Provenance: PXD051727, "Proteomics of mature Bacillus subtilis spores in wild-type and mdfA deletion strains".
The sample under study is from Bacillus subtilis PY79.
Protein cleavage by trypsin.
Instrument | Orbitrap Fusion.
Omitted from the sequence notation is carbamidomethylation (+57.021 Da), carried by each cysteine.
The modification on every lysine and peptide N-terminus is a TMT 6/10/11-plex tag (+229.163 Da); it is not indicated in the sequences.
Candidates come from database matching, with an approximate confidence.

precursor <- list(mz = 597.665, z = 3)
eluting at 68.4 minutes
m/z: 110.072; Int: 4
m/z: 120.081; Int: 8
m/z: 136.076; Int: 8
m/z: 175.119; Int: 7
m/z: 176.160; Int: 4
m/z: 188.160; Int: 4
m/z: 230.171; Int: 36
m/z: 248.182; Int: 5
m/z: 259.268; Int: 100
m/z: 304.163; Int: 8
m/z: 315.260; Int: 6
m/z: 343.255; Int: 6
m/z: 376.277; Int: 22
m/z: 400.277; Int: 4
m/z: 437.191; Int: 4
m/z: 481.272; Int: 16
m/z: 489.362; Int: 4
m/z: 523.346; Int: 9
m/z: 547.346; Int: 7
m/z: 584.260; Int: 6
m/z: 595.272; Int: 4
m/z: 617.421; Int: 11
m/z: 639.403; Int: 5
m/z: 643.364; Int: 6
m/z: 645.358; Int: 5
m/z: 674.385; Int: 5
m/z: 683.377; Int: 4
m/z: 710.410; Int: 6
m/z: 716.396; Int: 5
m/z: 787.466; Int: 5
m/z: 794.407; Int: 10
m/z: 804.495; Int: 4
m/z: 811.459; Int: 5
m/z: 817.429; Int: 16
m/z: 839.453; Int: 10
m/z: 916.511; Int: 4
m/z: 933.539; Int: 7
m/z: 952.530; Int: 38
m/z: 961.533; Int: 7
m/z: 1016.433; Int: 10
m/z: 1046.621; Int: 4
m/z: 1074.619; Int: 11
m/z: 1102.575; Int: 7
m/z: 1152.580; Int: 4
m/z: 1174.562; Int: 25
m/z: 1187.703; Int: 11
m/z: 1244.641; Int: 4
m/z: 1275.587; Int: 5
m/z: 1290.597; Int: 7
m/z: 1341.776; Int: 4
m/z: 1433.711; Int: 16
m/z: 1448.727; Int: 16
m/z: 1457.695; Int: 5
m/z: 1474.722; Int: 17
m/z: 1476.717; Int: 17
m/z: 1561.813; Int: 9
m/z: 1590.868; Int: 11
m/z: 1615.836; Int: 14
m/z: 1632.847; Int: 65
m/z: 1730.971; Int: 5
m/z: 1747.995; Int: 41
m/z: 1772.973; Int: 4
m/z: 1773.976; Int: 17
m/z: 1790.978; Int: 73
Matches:
1) LGFYEPTDIQK + a sodium ion in place of a proton (+21.982 Da) (site open), probability 90%
Protein match: DEAD-box ATP-dependent RNA helicase CshB (cshB, P54475) | Residues: 22-32 | Species: Bacillus subtilis
Fragment assignments: 120.081 Imm-F, 136.076 Imm-Y, 230.171 intact tag, 315.260 a1, 343.255 b1, 376.277 y1, 400.277 b2, 547.346 b3, 617.421 y3, 710.410 b4, 811.459 a5, 839.453 b5, 952.530 y6, 1174.562 b8, 1244.641 y8, 1448.727 y10, 1790.978 prec